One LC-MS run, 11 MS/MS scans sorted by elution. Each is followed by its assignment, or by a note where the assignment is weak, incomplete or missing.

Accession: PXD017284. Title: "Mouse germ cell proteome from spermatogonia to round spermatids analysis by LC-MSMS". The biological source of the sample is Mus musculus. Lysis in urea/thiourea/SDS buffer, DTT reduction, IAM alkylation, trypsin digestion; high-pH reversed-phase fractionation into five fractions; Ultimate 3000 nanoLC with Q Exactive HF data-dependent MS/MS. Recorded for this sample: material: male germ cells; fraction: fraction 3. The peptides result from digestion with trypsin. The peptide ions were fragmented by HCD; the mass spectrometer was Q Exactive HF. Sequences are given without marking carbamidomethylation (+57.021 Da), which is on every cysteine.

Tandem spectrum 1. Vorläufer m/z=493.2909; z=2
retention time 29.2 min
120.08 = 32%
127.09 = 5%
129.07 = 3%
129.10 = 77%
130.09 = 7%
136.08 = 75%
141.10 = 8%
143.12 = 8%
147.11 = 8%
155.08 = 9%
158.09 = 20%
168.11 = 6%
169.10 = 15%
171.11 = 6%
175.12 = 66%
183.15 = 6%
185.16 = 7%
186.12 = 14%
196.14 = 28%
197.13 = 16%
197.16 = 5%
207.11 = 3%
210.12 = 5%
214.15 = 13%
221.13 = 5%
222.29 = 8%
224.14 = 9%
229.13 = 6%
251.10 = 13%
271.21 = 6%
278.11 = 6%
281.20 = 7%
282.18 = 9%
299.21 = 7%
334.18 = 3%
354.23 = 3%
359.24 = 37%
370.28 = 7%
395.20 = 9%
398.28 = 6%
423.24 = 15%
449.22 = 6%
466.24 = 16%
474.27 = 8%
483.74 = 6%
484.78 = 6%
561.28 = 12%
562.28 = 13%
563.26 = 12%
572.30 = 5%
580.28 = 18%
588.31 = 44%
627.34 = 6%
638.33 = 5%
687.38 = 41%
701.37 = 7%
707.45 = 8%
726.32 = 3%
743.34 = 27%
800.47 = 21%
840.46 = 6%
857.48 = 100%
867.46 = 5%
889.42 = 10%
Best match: KGLVNDLAR
Assignment confidence: 99%
Also possible: none in contention
Theoretical neutral mass: 984.5716 Da
Precursor error: -4.4 ppm
Matched intensity: 46%
Backbone bonds with an ion: 7 of 8
Protein match: E3 ubiquitin-protein ligase HUWE1 (Huwe1, Q7TMY8)
Location: 2219-2227
Species: Mus musculus
Identified fragments: 857.48 [y8], 175.12 [y1], 588.31 [y5], 687.38 [y6], 359.24 [y3], 800.47 [y7], 158.09 [y1-17], 169.10 [b2-17], 186.12 [b2], 282.18 [b3-17], 474.27 [y4], 143.12 [internal GL-28], 370.28 [a4], 299.21 [b3], 281.20 [b3-18], 484.78 [p-17^2], 229.13 [y2-17], 168.11 [b2-18], 171.11 [internal GL], 840.46 [y8-17], 398.28 [b4], 271.21 [a3], 627.34 [b6]

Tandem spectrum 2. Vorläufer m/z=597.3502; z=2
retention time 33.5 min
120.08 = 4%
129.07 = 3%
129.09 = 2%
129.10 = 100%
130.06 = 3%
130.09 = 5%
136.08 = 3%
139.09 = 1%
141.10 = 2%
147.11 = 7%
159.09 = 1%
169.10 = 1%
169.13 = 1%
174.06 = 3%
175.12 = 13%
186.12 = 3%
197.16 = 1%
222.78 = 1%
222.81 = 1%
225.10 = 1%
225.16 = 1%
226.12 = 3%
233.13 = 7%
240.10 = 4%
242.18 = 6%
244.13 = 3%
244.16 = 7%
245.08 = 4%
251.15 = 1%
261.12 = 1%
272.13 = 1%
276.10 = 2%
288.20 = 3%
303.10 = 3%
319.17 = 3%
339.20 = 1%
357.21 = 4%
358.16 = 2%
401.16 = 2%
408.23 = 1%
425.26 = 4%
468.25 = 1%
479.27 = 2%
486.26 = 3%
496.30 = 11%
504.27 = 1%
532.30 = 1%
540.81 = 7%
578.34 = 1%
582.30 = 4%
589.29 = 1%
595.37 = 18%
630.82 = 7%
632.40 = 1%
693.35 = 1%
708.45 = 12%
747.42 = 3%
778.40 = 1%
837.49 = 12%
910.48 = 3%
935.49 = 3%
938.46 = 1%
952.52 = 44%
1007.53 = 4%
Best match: LKDEIVAHLR
Assignment confidence: 99%
Also possible: none in contention
Theoretical neutral mass: 1192.6928 Da
Precursor error: -5.8 ppm
Matched intensity: 43%
Backbone bonds with an ion: 9 of 9
Protein match: Complex I intermediate-associated protein 30, mitochondrial (Ndufaf1, Q9CWX2)
Location: 98-107
Species: Mus musculus
Identified fragments: 952.52 [y8], 595.37 [y5], 175.12 [y1], 708.45 [y6], 837.49 [y7], 496.30 [y4], 540.81 [y9^2], 242.18 [b2], 357.21 [b3], 425.26 [y3], 245.08 [internal DE], 288.20 [y2], 486.26 [b4], 244.13 [internal KD], 935.49 [y8-17], 358.16 [internal DEI], 479.27 [y4-17], 408.23 [y3-17], 225.16 [b2-17], 339.20 [b3-18], 532.30 [y9-17^2], 251.15 [internal HL], 578.34 [y5-17], 468.25 [b4-18]

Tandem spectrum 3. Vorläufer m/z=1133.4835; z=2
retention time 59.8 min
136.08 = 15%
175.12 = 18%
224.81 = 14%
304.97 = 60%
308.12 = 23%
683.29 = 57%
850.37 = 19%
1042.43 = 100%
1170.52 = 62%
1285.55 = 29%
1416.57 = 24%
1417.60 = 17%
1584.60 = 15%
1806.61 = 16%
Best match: YSGYLEHMDKPFDSNCFR
Assignment confidence: 90%
Also possible: none in contention
Theoretical neutral mass: 2264.9619 Da
Precursor error: -4.2 ppm
Matched intensity: 69%
Backbone bonds with an ion: 7 of 17
Protein match: Inactive peptidyl-prolyl cis-trans isomerase FKBP6 (Fkbp6, Q91XW8)
Location: 61-78
Species: Mus musculus
Identified fragments: 1042.43 [y8], 1170.52 [y9], 683.29 [y5], 1285.55 [y10], 308.12 [b3], 850.37 [b7], 175.12 [y1], 136.08 [immonium Y]

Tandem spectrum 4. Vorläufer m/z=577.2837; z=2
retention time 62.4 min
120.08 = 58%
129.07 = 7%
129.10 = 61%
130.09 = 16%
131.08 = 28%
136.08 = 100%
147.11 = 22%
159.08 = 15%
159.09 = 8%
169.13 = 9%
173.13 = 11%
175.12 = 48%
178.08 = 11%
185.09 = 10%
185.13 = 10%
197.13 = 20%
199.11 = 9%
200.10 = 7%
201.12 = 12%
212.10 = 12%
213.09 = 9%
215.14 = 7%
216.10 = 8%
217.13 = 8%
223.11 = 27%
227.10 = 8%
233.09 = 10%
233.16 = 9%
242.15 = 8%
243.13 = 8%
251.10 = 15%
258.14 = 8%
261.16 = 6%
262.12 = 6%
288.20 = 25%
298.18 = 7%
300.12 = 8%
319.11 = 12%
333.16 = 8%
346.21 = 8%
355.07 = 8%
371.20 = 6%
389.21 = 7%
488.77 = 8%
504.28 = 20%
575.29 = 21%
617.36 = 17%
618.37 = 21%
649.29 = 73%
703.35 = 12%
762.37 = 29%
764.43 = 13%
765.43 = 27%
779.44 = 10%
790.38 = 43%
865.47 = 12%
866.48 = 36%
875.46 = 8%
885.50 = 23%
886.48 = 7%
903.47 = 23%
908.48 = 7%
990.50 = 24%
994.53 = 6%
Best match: YSLSQWVDR
Assignment confidence: 99%
Also possible: none in contention
Theoretical neutral mass: 1152.5564 Da
Precursor error: -3.1 ppm
Matched intensity: 30%
Backbone bonds with an ion: 7 of 8
Protein match: S100P-binding protein (S100pbp, Q9D5K4)
Location: 363-371
Species: Mus musculus
Identified fragments: 136.08 [immonium Y], 175.12 [y1], 790.38 [y6], 223.11 [a2], 990.50 [y8], 903.47 [y7], 575.29 [y4], 251.10 [b2], 703.35 [y5], 233.09 [b2-18], 159.09 [immonium W], 389.21 [y3], 371.20 [y3-18]

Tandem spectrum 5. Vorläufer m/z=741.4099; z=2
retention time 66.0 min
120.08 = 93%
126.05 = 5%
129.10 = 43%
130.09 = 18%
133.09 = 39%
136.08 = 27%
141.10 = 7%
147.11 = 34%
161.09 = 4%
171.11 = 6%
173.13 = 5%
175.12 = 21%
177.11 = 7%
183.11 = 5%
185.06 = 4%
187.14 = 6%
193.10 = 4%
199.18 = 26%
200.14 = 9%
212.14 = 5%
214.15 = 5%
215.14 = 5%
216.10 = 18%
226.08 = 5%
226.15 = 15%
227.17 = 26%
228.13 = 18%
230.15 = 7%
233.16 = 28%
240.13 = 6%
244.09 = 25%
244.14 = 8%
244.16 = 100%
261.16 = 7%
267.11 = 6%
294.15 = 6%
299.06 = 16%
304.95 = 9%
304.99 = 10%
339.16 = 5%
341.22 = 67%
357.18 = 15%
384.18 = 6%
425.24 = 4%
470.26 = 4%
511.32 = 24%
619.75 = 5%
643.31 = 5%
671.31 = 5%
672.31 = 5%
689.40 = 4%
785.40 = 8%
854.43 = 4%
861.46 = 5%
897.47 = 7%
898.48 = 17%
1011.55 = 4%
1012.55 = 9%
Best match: ILNELSSDVPGIPK
Assignment confidence: 90%
Also possible: none in contention
Theoretical neutral mass: 1480.8137 Da
Precursor error: -5.7 ppm
Matched intensity: 43%
Backbone bonds with an ion: 6 of 13
Protein match: cAMP-responsive element modulator (Crem, P27699)
Location: 137-150
Species: Mus musculus
Identified fragments: 244.16 [y2], 341.22 [b3], 129.10 [y1-18], 147.11 [y1], 227.17 [b2], 199.18 [a2], 511.32 [y5], 130.09 [y1-17], 357.18 [internal LNE], 226.15 [y2-18], 339.16 [internal LNE-18], 854.43 [b8-18], 470.26 [b4]

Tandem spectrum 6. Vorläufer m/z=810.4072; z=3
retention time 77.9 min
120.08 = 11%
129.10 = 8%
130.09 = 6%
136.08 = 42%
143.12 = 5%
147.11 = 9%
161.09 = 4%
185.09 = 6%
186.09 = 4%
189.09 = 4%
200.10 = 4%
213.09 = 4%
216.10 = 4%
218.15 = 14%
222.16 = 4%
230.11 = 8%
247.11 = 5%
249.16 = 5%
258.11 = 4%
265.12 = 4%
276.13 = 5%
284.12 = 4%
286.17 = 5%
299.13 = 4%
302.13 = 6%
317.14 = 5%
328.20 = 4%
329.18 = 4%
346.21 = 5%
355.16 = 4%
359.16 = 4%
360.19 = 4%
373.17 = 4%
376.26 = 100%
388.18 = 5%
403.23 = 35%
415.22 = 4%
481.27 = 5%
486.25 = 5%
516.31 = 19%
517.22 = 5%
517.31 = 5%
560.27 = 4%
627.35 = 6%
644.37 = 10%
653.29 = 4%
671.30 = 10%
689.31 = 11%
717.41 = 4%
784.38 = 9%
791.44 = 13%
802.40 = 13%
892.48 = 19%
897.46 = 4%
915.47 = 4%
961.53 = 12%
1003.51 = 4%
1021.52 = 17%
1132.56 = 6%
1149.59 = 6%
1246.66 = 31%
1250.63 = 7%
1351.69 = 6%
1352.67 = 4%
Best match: TSQAETAIIYTTQETFQIGQAK
Assignment confidence: 99%
Also possible: none in contention
Theoretical neutral mass: 2428.2122 Da
Precursor error: -5.1 ppm
Matched intensity: 66%
Backbone bonds with an ion: 19 of 21
Protein match: Transketolase-like protein 1 (Tktl1, Q99MX0)
Location: 445-466
Species: Mus musculus
Identified fragments: 136.08 [immonium Y], 403.23 [y4], 516.31 [y5], 892.48 [y8], 1021.52 [y9], 218.15 [y2], 802.40 [b8], 791.44 [y7], 120.08 [immonium F], 689.31 [b7], 671.30 [b7-18], 644.37 [y6], 784.38 [b8-18], 147.11 [y1], 230.11 [internal TQ], 129.10 [y1-18], 1250.63 [y11], 1132.56 [y10-17], 130.09 [y1-17], 1149.59 [y10], 302.13 [internal AET], 1351.69 [y12], 317.14 [b3], 388.18 [b4], 276.13 [internal FQ], 286.17 [internal TAI], 517.22 [b5], 247.11 [internal YT-18], 346.21 [y3], 216.10 [internal SQ], 161.09 [a2], 265.12 [internal YT], 299.13 [b3-18], 186.09 [internal GQ], 915.47 [b9], 373.17 [internal AETA], 329.18 [y3-17], 284.12 [internal AET-18], 1003.51 [y9-18], 258.11 [internal QE], 328.20 [y3-18], 200.10 [internal QA], 897.46 [b9-18], 189.09 [b2], 359.16 [internal TQE], 415.22 [internal ETAI], 360.19 [a4]

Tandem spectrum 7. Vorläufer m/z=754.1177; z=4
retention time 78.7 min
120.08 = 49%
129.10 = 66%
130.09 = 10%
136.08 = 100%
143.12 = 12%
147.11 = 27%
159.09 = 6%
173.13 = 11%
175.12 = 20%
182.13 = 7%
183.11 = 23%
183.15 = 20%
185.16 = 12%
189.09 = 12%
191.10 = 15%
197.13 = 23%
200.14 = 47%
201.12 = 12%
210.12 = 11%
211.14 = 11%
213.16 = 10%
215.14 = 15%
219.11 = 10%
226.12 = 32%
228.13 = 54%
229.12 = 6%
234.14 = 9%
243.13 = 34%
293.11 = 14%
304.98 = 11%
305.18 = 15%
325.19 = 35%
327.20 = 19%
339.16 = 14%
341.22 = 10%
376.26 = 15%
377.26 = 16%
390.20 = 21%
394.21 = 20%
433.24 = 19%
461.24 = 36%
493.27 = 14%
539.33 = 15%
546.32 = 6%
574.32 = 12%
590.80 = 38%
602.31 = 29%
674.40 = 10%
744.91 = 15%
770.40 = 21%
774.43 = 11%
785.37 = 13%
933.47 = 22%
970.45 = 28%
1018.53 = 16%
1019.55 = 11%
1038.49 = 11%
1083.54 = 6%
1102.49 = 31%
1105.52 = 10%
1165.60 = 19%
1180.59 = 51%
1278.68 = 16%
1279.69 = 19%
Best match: KPPMM[Oxidation]SIDDAYEVLNLPIGQGLHDESK
Assignment confidence: 50%
Also possible: KPPM[Oxidation]MSIDDAYEVLNLPIGQGLHDESK (40%)
Positional isomers that this scan does not fully resolve.
Protein match: DnaJ heat shock protein family (Hsp40) member C13 (Dnajc13, D4AFX7)
Location: 1298-1324
Species: Mus musculus
Identified fragments for the first candidate: 136.08 [immonium Y], 129.10 [y1-18], 1180.59 [y11], 590.80 [y11^2], 325.19 [internal NLP], 1102.49 [b10], 970.45 [y9], 147.11 [y1], 394.21 [y11^3], 327.20 [internal VLN], 785.37 [y7], 1038.49 [b10-64], 130.09 [y1-17], 341.22 [internal LNL], 219.11 [b4-17^2], 234.14 [y2], 1083.54 [y10]

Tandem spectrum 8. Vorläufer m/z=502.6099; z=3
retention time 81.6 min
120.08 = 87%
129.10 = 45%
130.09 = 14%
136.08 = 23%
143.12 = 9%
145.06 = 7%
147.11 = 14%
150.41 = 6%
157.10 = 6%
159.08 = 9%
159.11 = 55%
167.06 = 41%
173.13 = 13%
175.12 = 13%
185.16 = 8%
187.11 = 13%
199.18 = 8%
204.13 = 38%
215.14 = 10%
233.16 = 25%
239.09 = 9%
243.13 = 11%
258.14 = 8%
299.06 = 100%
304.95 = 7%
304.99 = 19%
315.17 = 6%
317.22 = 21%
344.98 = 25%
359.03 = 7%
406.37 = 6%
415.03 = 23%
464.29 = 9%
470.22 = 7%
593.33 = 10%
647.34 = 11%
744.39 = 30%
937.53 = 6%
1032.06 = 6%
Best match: SVISGGLDALEFIGK
Assignment confidence: 90%
Also possible: none in contention
Theoretical neutral mass: 1504.8137 Da
Precursor error: -3.9 ppm
Matched intensity: 41%
Backbone bonds with an ion: 6 of 14
Protein match: Protein FAM114A2 (Fam114a2, Q8VE88)
Location: 164-178
Species: Mus musculus
Identified fragments: 120.08 [immonium F], 159.11 [y3^2], 129.10 [y1-18], 204.13 [y2], 317.22 [y3], 147.11 [y1], 130.09 [y1-17], 187.11 [b2], 593.33 [y5], 464.29 [y4], 258.14 [internal ISG]

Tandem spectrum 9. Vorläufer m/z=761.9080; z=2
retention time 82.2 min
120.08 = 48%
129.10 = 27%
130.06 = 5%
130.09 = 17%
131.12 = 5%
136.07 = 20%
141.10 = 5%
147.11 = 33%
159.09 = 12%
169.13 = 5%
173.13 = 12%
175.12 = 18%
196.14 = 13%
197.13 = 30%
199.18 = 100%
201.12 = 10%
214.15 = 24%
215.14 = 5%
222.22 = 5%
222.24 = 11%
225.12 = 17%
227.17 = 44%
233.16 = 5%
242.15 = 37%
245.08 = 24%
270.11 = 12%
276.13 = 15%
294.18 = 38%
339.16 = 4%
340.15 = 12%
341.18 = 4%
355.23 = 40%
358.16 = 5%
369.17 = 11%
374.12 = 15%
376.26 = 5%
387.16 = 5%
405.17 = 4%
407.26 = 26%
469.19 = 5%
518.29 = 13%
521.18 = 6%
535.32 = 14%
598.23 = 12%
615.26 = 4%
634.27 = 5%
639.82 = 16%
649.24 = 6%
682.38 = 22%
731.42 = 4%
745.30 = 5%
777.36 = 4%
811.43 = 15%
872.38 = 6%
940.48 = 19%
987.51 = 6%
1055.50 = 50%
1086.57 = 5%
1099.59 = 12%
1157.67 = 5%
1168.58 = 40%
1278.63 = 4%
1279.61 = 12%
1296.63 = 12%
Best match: LLQLDEEFQLFK
Assignment confidence: 99%
Also possible: none in contention
Theoretical neutral mass: 1521.8079 Da
Precursor error: -4.2 ppm
Matched intensity: 70%
Backbone bonds with an ion: 10 of 11
Protein match: tRNA (cytidine(32)/guanosine(34)-2'-O)-methyltransferase (Ftsj1, Q8CBC7)
Location: 29-40
Species: Mus musculus
Identified fragments: 199.18 [a2], 1055.50 [y8], 120.08 [immonium F], 227.17 [b2], 355.23 [b3], 1168.58 [y9], 294.18 [y2], 242.15 [internal LQ], 147.11 [y1], 129.10 [y1-18], 407.26 [y3], 245.08 [internal DE], 214.15 [internal LQ-28], 682.38 [y5], 940.48 [y7], 130.09 [y1-17], 639.82 [y10-18^2], 811.43 [y6], 374.12 [internal DEE], 276.13 [internal FQ], 535.32 [y4], 518.29 [y4-17], 1296.63 [y10], 1279.61 [y10-17], 521.18 [internal DEEF], 387.16 [internal EFQ-18], 1278.63 [y10-18], 405.17 [internal EFQ]

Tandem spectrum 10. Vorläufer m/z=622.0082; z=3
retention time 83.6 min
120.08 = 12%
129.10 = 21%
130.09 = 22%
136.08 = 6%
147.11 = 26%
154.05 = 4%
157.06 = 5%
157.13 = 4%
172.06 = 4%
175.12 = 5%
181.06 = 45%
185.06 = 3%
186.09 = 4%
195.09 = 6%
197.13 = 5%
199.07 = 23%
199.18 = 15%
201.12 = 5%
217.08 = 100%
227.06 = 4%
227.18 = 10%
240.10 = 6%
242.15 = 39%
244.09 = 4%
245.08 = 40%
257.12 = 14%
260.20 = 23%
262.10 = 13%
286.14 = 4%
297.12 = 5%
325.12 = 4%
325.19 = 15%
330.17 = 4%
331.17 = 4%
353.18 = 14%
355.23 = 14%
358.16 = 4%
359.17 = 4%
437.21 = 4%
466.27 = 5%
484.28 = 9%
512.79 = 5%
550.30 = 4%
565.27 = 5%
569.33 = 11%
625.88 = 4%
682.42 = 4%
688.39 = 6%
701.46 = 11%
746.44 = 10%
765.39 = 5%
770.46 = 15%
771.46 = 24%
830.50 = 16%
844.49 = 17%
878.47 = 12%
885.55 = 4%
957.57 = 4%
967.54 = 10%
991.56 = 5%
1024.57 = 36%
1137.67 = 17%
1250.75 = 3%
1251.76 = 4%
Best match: DEQGALLLGHELQSLLK
Assignment confidence: 99%
Also possible: none in contention
Theoretical neutral mass: 1863.0102 Da
Precursor error: -4.0 ppm
Matched intensity: 61%
Backbone bonds with an ion: 11 of 16
Protein match: High mobility group protein 2-like 1 (Hmgxb4, Q80Y32)
Location: 230-246
Species: Mus musculus
Identified fragments: 217.08 [a2], 245.08 [b2], 242.15 [internal LQ], 1024.57 [y9], 147.11 [y1], 260.20 [y2], 130.09 [y1-17], 129.10 [y1-18], 1137.67 [y10], 830.50 [y7], 199.18 [internal LL-28], 257.12 [internal QGA], 355.23 [internal GALL], 569.33 [y10^2], 701.46 [y6], 746.44 [y14^2], 227.18 [internal LL], 484.28 [y8^2], 195.09 [internal GH], 512.79 [y9^2], 201.12 [internal SL], 625.88 [y11^2], 227.06 [b2-18], 186.09 [internal QG], 1251.76 [y11 13C], 682.42 [y12^2], 437.21 [internal LGHE], 1250.75 [y11]

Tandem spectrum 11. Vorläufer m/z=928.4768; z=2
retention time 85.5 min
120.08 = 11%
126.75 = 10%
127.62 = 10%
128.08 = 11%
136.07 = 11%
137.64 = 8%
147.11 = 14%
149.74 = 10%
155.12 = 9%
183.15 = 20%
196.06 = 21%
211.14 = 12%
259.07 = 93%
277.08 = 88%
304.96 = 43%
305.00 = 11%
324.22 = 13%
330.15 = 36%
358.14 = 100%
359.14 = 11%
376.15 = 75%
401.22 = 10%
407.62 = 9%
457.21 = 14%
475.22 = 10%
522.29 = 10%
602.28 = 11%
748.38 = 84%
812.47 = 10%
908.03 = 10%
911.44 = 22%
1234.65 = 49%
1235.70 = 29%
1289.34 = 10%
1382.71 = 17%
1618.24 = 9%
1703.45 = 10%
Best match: EM[Oxidation]VVFPLLYPEVFEK
Assignment confidence: 99%
Also possible: none in contention
Theoretical neutral mass: 1854.9478 Da
Precursor error: -4.7 ppm
Matched intensity: 63%
Backbone bonds with an ion: 7 of 14
Protein match: ATPase family AAA domain-containing protein 2 (Atad2, Q8CDM1)
Location: 95-109
Species: Mus musculus
Identified fragments: 358.14 [b3-18], 259.07 [b2-18], 277.08 [b2], 748.38 [y6], 376.15 [b3], 911.44 [y7], 183.15 [internal PL-28], 147.11 [y1], 457.21 [b4-18], 324.22 [internal PLL], 211.14 [internal PL], 120.08 [immonium F], 602.28 [internal PEVFE], 136.07 [immonium Y], 522.29 [y4], 475.22 [b4]